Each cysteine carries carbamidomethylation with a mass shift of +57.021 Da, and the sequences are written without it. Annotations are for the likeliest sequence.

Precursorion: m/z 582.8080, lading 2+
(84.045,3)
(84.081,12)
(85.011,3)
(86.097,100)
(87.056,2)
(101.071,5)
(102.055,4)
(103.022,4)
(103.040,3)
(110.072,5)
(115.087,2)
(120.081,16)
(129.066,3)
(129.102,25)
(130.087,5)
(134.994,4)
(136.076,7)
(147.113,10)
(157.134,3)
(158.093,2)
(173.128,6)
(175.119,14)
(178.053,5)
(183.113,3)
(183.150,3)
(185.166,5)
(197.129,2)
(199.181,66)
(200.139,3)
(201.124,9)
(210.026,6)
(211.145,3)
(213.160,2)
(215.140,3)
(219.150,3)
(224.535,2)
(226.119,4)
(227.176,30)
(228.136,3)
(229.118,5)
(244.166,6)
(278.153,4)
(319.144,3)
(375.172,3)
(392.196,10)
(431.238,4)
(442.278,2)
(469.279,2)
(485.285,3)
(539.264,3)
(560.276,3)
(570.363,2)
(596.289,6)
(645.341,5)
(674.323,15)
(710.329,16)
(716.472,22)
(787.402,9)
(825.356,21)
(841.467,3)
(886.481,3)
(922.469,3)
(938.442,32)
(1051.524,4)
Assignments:
* 86.097 = imm. L/I
* 199.181 = a2
* 938.442 = y8
* 227.176 = b2
* 129.102 = y1-H2O
* 825.356 = y7
* 120.081 = imm. F
* 710.329 = y6
* 84.081 = imm. K-NH3
* 392.196 = y3
* 147.113 = y1
* 201.124 = int. LD-CO
* 596.289 = y5
* 130.087 = y1-NH3
* 229.118 = int. LD
* 278.153 = y2
* 1051.524 = y9
* 375.172 = y3-NH3
* 539.264 = y4
* 87.056 = imm. N
Proposed sequence: LLLDNGFNMK
Estimated confidence: confident
Modified residues: none | Molecular formula: C52H85N13O15S | Precursor error: +0.5 ppm | Intensity explained: 65% | Protein match: Signal recognition particle subunit SRP68 (SRP68, P38687) | Species: Saccharomyces cerevisiae | Order not fixed by the main ion series: none

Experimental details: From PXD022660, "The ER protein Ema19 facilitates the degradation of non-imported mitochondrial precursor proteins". Species listed for the study: Chlamydomonas reinhardtii and Saccharomyces cerevisiae. Sample conditions: material: cell lysate; medium: full medium with 2% glucose; extract: GFP-Trap co-immunoprecipitation, on-bead tryptic digest. Proteolytic enzyme: trypsin. MS/MS acquired on Q Exactive HF. Note that fragments of known charge are reported as if singly charged.